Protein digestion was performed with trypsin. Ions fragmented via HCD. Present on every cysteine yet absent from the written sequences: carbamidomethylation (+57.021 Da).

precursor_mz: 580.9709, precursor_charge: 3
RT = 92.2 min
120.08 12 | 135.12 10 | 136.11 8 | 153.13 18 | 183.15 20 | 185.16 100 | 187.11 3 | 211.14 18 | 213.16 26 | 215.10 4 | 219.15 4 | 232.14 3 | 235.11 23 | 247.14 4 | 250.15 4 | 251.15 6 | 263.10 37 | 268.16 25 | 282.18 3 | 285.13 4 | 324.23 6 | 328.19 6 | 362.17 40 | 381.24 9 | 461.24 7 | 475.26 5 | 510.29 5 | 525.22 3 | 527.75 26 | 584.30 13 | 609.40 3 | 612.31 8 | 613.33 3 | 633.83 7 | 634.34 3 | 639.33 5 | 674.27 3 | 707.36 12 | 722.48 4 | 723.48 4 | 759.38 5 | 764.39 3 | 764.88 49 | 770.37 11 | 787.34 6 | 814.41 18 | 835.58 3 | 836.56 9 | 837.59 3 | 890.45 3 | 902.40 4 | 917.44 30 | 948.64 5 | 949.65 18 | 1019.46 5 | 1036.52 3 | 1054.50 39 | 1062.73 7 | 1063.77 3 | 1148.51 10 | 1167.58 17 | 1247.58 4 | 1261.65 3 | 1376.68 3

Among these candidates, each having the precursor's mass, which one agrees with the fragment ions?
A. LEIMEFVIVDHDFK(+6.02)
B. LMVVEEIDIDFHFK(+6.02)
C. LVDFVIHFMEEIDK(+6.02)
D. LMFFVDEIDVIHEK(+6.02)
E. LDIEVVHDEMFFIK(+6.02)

The answer is C, LVDFVIHFMEEIDK(+6.02).

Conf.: 0.99
Fragment matches:
y1: 153.13
y2: 268.16
y3: 381.24
y4: 510.29
y5: 639.33
y6: 770.37
y7: 917.44
y8: 1054.50
y8++: 527.75
y9: 1167.58
y9++: 584.30
y10++: 633.83
y11++: 707.36
y12++: 764.88
y13++: 814.41
b2: 213.16
b3: 328.19
b4: 475.26
y1-H2O: 135.12
y1-NH3: 136.11
y2-H2O: 250.15
a2: 185.16
VD-CO internal: 187.11
VD internal: 215.10
FV-CO internal: 219.15
DF-CO internal: 235.11
FV internal: 247.14
IH internal: 251.15
DF internal: 263.10
HF internal: 285.13
VDF internal: 362.17
VDFV internal: 461.24
imm(F): 120.08
y10++ M+1: 634.34